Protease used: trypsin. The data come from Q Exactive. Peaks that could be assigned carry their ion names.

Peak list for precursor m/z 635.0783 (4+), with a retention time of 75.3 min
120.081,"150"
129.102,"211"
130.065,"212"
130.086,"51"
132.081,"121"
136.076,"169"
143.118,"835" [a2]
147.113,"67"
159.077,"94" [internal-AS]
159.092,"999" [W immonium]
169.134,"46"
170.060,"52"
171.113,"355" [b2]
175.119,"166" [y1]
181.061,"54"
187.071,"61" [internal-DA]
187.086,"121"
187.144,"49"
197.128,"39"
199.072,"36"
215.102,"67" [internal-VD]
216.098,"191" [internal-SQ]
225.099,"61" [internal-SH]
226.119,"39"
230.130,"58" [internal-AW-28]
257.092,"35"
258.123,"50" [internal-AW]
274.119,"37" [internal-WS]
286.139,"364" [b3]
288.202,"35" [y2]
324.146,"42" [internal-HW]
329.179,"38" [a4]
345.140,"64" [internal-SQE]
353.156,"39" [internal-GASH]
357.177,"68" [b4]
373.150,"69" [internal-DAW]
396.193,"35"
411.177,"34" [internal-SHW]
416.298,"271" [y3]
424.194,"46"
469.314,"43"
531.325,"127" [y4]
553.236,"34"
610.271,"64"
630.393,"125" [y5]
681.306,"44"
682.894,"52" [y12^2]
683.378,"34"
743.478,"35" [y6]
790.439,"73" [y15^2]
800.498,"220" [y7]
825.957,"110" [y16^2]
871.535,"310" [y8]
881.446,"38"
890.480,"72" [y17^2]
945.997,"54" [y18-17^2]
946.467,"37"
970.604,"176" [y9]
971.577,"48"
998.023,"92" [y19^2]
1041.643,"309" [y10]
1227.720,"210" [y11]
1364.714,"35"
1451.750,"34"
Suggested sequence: AVDAWSQEAGASHWAVAGLVDKIR
Chance of being right: 99%
Elemental formula: C113H173N33O34
Error: +0.7 ppm
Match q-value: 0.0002
Precursor neutral mass: 2536.284 Da
Stretches of unproven order: A1-V2, S6-Q7, G10-S12